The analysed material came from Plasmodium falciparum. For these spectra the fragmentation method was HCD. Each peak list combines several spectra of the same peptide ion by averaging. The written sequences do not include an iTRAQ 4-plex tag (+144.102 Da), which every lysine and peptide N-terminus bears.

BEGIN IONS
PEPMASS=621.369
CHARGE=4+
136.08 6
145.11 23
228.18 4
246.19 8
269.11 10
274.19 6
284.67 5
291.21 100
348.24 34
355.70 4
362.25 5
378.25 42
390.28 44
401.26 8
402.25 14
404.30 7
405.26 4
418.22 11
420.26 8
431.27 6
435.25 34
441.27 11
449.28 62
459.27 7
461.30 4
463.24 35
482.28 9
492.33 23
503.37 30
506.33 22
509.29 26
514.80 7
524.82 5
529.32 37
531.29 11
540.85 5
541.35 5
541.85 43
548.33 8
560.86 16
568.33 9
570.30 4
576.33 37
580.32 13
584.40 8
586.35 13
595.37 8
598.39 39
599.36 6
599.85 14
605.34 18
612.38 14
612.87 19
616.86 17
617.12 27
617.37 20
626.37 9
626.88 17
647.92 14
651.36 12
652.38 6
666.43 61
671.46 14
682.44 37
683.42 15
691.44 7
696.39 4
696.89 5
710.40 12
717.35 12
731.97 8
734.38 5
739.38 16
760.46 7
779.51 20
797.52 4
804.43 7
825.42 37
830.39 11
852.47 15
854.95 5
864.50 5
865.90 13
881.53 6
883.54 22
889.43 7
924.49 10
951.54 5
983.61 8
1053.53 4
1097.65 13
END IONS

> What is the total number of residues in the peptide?
19 residues in total.

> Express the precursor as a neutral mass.
2481.447 Da, obtained as 4 × (m/z − 1.00728).

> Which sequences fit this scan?
RIDKPIAIVSVLGDMHTGK (prob. 0.99)

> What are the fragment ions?
* 145.11 = whole tag
* 274.19 = y1-NH3
* 284.67 = y4-H2O²⁺
* 291.21 = y1
* 348.24 = y2
* 401.26 = b4²⁺
* 431.27 = y3-H2O
* 449.28 = y3
* 461.30 = b10³⁺
* 506.33 = b6²⁺
* 529.32 = b3
* 541.85 = b7²⁺
* 568.33 = y4-H2O
* 586.35 = y4
* 598.39 = b8²⁺
* 616.86 = precursor-H2O⁴⁺
* 617.12 = precursor-NH3⁴⁺
* 617.37 = precursor-NH3⁴⁺+i
* 647.92 = b9²⁺
* 682.44 = b10-H2O²⁺
* 691.44 = b10²⁺
* 731.97 = b11-H2O²⁺
* 797.52 = b12²⁺
* 883.54 = b14²⁺
* 889.43 = y7